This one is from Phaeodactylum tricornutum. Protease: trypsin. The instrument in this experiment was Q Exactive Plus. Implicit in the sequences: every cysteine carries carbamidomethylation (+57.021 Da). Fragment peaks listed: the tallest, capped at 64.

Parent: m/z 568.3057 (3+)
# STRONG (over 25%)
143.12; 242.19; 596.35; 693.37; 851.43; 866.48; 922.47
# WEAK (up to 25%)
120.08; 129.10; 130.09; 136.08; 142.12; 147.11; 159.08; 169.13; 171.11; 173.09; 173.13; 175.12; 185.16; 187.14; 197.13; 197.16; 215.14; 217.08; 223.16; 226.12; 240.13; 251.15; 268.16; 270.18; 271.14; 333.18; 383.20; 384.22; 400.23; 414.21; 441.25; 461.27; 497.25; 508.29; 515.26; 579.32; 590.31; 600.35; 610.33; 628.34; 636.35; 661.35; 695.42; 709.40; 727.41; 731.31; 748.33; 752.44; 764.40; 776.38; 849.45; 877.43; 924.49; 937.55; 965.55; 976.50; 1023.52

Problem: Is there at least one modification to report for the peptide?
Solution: No, there is none to report.

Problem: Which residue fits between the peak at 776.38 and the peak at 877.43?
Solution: Delta = 101.05; match: threonine (T) (residue mass 101.05).

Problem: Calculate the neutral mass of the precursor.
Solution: Result 1701.895 Da; calc: (m/z − 1.00728) × 3.

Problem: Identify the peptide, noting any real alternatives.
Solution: HLYTLVVTDAEKADK - confident

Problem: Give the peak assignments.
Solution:
b5 628.34
y1-H2O 129.10
y8 877.43
b6 727.41
b2 251.15
b5-H2O 610.33
b4 515.26
y7 776.38
y9 976.50
b4-H2O 497.25
Y immonium 136.08
y6 661.35
y12-H2O²⁺ 636.35
a2 223.16
y1 147.11
y4 461.27
a5 600.35
y1-NH3 130.09
y3 333.18
b3 414.21
b6-H2O 709.40
y5 590.31